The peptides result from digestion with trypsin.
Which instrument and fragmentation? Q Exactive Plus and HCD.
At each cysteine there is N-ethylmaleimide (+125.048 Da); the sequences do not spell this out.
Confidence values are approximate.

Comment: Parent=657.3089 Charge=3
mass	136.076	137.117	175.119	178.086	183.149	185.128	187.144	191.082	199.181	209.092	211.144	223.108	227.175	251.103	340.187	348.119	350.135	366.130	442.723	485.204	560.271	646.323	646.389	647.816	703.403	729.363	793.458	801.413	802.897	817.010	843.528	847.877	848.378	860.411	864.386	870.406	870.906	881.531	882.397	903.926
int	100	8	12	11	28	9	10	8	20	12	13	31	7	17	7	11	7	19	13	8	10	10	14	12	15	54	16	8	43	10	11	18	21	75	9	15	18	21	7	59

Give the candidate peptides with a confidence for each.
YSDFFPITDDRYFQR [firm, 99%]

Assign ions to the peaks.
136.076 = imm(Y), 175.119 = y(1), 183.149 = int(PI-CO), 211.144 = int(PI), 223.108 = a(2), 251.103 = b(2), 348.119 = b(3)-H2O, 350.135 = int(SDF), 366.130 = b(3), 442.723 = y(6)²⁺, 729.363 = y(11)²⁺, 802.897 = y(12)²⁺, 860.411 = y(13)²⁺, 870.406 = b(7), 903.926 = y(14)²⁺

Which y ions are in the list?
y1, y6, y11, y12, y13 and y14.

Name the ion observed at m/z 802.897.
The ion at m/z 802.897 is y(12)²⁺, corresponding to the last 12 residues (FFPITDDRYFQR), charge 2+.